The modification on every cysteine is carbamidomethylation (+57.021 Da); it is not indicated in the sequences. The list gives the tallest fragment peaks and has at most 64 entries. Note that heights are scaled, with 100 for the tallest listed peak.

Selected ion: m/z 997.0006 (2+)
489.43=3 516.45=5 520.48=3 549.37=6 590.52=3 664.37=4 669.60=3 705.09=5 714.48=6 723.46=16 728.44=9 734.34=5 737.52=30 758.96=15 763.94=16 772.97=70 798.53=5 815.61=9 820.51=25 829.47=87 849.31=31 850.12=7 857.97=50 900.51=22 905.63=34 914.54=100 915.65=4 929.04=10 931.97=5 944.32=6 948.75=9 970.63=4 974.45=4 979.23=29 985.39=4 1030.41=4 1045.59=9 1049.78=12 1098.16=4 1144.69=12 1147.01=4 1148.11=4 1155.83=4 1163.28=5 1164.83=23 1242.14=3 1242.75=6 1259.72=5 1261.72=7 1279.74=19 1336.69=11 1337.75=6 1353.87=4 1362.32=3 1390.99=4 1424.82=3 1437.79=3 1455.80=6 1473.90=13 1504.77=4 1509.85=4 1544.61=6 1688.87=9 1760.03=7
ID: K[Label:13C(6)15N(2)]PAALNMDVTDDGHAIGLF
Reliability: 0.99
PTMs: a heavy SILAC label on K1
Molecular formula: C81[13C]6H137N21[15N]2O28S
Calculated monoisotopic mass: 1991.9866 Da
Error: +0.0 ppm
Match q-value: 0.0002
Observed mass: 1991.987 Da
Order not fixed by the main ion series: A4-L5, N6-M7, I16-G17
Matched peaks: 520.48 is y5 | 714.48 is y7 | 829.47 is y8 | 1045.59 is y10 | 1144.69 is y11 | 1259.72 is y12 | 1504.77 is y14 | 1688.87 is y16 | 1760.03 is y17 | 929.04 is y18^2+ | 489.43 is b5 | 734.34 is b7 | 849.31 is b8 | 948.75 is b9 | 1049.78 is b10 | 1164.83 is b11 | 1279.74 is b12 | 1336.69 is b13 | 1473.90 is b14 | 737.52 is b14^2+ | 772.97 is b15^2+ | 857.97 is b17^2+ | 914.54 is b18^2+ | 1261.72 is b12-H2O | 1455.80 is b14-H2O | 905.63 is b18-H2O^2+ | 850.12 is b8 iso1 | 1337.75 is b13 iso1

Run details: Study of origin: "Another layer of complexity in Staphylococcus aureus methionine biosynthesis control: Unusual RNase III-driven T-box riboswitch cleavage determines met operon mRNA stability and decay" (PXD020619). Derived from Staphylococcus aureus subsp. aureus str. Newman. Sample details: strain: Newman; material: cells; medium: chemically defined medium without methionine; treatment: methionine addition after methionine deprivation; dose: 10 mM methionine. Digest: trypsin. Fragments were measured at unit resolution, so match them within 0.5 m/z.